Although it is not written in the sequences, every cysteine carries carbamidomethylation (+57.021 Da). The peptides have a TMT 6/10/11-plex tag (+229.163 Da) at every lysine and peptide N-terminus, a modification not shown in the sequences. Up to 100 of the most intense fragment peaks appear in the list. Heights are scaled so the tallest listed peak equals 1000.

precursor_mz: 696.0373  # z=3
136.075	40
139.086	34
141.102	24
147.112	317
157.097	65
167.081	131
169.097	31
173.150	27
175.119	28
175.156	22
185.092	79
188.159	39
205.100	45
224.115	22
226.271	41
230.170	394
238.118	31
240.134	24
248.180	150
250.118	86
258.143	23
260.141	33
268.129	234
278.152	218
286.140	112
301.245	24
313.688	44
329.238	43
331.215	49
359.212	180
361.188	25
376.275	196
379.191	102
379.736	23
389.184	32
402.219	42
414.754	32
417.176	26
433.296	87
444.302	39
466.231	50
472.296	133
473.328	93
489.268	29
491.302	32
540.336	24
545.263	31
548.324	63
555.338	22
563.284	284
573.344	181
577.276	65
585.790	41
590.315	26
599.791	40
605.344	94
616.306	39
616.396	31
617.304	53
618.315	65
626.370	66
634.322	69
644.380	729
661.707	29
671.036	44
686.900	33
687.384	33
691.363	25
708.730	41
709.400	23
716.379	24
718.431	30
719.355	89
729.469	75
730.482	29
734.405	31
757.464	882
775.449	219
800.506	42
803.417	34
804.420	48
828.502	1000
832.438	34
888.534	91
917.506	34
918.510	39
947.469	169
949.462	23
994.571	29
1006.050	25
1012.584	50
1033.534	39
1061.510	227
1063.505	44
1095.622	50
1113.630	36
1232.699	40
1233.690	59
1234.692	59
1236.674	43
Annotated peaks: 376.275 y1 +K | 491.302 y2 +D | 605.344 y3 +N | 718.431 y4 +I | 775.449 y5 +G | 888.534 y6 +L | 329.238 b1 +V | 489.268 b2 +C | 590.315 b3 +T | 719.355 b4 +E | 832.438 b5 +L | 947.469 b6 +D | 1061.510 b7 +N | 599.791 b8^2 +H | 301.245 a1 | 691.363 a4 | 230.170 cleaved tag
Peptide: VCTELDNHLGINDK [90%]
Molecular formula: C83[13C]8H150N22[15N]2O29S; Monoisotopic mass: 2085.0930 Da; Error: -1.4 ppm; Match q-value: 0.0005; Neutral mass: 2085.090 Da; Residues the ladder does not order: none

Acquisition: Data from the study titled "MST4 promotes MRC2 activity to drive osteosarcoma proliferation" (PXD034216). The sample material stems from Homo sapiens. Sample details: strain: SaOS-2; material: osteosarcoma cells; tmt mix: MST4 overexpression and empty vector control, three replicates each. Digested with trypsin. Recorded with HCD fragmentation (instrument: Orbitrap Fusion).